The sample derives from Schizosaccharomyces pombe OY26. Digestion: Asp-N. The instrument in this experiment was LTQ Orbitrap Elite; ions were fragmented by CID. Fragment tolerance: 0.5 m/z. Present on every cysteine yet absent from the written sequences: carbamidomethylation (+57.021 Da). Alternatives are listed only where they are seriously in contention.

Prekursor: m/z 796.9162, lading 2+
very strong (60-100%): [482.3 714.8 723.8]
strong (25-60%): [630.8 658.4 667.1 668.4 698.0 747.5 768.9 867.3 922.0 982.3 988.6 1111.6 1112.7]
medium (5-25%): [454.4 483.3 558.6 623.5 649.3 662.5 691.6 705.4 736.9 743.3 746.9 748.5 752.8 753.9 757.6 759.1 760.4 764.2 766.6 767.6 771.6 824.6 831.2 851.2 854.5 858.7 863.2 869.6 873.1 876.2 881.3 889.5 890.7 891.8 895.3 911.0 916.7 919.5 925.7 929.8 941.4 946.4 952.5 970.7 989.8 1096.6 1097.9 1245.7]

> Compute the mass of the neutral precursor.
Applying (m/z − 1.00728) × 2 yields 1591.818 Da.

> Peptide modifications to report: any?
No modifications to list.

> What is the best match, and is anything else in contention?
DRPIPPVNVGAESIE
Match probability: 98%

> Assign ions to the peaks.
482.3 is b4, 1111.6 is y11, 658.4 is b6-H2O, 667.1 is b13(2+), 1112.7 is y11 isotope, 988.6 is b9, 454.4 is a4, 889.5 is b8, 989.8 is b9 isotope, 483.3 is b4 isotope, 1245.7 is b12

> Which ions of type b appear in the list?
b4, b8, b9, b12 and b13.

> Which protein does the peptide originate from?
DNA-directed RNA polymerase I subunit rpa49 (rpa49, O14086), residues 202 to 216.